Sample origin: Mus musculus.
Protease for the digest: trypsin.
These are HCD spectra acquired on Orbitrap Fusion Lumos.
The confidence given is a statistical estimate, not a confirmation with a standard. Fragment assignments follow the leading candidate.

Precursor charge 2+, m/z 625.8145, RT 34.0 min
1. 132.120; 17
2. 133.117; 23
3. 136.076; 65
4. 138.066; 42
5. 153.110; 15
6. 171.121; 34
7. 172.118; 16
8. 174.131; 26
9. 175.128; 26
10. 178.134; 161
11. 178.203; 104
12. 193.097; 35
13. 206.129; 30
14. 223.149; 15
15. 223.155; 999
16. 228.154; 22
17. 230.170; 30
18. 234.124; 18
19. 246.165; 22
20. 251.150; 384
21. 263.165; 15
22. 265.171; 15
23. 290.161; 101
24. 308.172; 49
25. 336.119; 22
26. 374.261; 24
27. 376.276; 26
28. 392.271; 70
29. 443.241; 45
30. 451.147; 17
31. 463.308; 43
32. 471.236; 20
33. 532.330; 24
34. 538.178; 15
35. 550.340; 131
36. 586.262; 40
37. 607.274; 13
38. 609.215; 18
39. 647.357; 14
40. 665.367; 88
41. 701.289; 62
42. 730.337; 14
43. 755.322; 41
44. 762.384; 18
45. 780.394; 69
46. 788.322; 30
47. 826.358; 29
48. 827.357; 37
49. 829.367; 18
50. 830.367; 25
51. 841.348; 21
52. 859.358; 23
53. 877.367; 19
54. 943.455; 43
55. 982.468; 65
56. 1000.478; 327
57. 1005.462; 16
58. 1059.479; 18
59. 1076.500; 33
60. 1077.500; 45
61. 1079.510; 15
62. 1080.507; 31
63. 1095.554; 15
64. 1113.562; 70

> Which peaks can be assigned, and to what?
376.276: y1 +K(tmt), 463.308: y2 +S, 550.340: y3 +S, 665.367: y4 +D, 780.394: y5 +D, 943.455: y6 +Y, 1000.478: y7 +G, 1113.562: y8 +I, 251.150: b2 +HI, 308.172: b3 +G, 471.236: b4 +Y, 586.262: b5 +D, 701.289: b6 +D, 788.322: b7 +S, 532.330: y3-H2O, 647.357: y4-H2O, 762.384: y5-H2O, 982.468: y7-H2O, 1095.554: y8-H2O, 290.161: b3-H2O, 223.155: a2, 443.241: a4, 336.119: internal GYD, 451.147: internal GYDD, 136.076: Imm-Y, 230.170: whole tag

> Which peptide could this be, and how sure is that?
HIGYDDSSK(tmt)
Estimated probability: 99%

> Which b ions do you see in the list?
b2, b3, b4, b5, b6 and b7.

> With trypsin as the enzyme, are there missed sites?
None present.

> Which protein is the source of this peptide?
S-adenosylmethionine synthase isoform type-2 (Mat2a, Q3THS6), residues 89 to 97.